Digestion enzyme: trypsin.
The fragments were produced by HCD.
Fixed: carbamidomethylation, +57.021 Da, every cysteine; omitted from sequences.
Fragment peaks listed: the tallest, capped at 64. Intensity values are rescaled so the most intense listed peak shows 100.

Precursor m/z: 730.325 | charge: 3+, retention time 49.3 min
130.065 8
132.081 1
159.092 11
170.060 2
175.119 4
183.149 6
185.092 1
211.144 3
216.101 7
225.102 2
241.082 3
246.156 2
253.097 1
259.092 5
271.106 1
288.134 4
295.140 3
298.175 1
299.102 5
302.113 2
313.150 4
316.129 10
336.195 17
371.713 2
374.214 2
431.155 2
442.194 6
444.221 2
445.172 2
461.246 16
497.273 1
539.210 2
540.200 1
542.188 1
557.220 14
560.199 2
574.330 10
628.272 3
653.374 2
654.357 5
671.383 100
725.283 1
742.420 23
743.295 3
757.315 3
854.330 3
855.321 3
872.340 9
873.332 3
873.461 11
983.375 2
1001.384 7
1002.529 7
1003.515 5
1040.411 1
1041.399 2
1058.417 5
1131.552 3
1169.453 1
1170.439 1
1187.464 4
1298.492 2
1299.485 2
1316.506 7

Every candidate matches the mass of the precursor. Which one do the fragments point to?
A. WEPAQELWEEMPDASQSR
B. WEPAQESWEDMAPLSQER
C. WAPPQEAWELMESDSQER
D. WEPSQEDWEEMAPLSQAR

The answer is D, WEPSQEDWEEMAPLSQAR. Series b and y, matched ions: 2 for A, 2 for B, 1 for C and 18 for D.

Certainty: very strong, 99%
Labelled peaks:
175.119 y1
246.156 y2
374.214 y3
461.246 y4
574.330 y5
671.383 y6
336.195 y6^2+
742.420 y7
371.713 y7^2+
873.461 y8
1131.552 y10
316.129 b2
628.272 b5
757.315 b6
872.340 b7
1058.417 b8
1187.464 b9
1316.506 b10
444.221 y4-17
653.374 y6-18
654.357 y6-17
854.330 b7-18
855.321 b7-17
1040.411 b8-18
1041.399 b8-17
1169.453 b9-18
1170.439 b9-17
1298.492 b10-18
1299.485 b10-17
288.134 a2
183.149 internal-PL-28
185.092 internal-PS
211.144 internal-PL
241.082 internal-EE-18
259.092 internal-EE
295.140 internal-PSQ-18
298.175 internal-PLS
302.113 internal-DW
313.150 internal-PSQ
431.155 internal-EDW
442.194 internal-EPSQ
445.172 internal-WEE
497.273 internal-PLSQA
557.220 internal-PSQED
560.199 internal-EDWE
743.295 internal-PSQEDW
159.092 imm W